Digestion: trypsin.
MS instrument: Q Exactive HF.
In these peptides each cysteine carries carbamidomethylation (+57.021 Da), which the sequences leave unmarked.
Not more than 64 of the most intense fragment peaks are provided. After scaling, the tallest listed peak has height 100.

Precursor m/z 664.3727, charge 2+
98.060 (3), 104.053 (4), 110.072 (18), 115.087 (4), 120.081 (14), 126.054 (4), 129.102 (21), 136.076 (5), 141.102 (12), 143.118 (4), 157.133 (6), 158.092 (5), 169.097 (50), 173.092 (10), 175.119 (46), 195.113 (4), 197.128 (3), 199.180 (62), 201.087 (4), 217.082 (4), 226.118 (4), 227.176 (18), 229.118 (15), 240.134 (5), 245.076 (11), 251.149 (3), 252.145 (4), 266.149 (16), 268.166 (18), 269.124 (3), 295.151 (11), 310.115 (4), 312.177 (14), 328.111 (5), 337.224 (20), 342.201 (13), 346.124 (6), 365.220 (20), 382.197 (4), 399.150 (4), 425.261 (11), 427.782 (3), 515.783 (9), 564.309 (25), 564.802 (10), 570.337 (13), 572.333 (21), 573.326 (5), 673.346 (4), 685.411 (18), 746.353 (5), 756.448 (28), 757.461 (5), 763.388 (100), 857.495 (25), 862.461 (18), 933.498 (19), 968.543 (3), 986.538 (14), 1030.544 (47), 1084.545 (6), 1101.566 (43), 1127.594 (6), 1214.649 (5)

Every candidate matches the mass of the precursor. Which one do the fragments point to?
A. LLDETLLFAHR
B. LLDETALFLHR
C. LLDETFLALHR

B - LLDETALFLHR.

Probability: 0.99
Peak annotations: 110.072 H immonium, 120.081 F immonium, 158.092 y1-NH3, 173.092 internal TA, 175.119 y1, 199.180 a2, 217.082 internal DE-CO, 227.176 b2, 229.118 internal LD, 245.076 internal DE, 251.149 internal LH, 295.151 y2-NH3, 312.177 y2, 328.111 internal DET-H2O, 342.201 b3, 346.124 internal DET, 425.261 y3, 572.333 y4, 685.411 y5, 756.448 y6, 857.495 y7, 986.538 y8, 1084.545 y9-NH3, 1101.566 y9, 1214.649 y10
Apparently also in the isolation window: AEPPAVPTGFWR (2+, m/z 664.34): 201.087 b2, 763.388 y6, 933.498 y8, 1030.544 y9, 1127.594 y10